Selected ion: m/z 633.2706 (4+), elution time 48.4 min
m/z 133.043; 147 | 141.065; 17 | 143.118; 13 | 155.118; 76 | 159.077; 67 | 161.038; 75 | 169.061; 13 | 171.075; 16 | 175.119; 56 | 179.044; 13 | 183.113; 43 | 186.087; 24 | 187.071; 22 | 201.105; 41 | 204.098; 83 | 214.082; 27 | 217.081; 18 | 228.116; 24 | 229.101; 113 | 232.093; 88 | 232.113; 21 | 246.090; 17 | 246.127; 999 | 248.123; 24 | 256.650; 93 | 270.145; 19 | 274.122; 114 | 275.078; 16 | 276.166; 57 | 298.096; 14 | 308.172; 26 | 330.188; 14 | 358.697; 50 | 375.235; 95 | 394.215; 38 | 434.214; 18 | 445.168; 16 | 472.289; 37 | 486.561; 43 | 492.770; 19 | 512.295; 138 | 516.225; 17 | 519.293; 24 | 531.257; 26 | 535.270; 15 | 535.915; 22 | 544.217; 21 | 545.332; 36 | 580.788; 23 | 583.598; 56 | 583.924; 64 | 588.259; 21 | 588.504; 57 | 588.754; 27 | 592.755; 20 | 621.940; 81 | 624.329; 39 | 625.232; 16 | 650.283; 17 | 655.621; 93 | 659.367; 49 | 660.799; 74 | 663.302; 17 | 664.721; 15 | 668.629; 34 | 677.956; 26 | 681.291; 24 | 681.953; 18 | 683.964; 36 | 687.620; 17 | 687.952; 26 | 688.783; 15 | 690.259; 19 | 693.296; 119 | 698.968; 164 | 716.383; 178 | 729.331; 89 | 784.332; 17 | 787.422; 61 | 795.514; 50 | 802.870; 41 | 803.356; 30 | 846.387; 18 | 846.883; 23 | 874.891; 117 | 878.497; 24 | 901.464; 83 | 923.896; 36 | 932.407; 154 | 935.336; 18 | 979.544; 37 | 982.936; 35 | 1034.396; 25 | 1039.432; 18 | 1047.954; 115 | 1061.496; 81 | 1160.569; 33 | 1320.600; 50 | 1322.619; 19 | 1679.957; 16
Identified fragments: nothing assigned
ID: no confident match
Observed mass: 2529.053 Da

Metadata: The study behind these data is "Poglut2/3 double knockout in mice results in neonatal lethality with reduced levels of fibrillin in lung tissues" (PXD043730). Organism of origin: Mus musculus. The protein sample was treated with trypsin for digestion. Instrument: Q Exactive; fragmentation: HCD.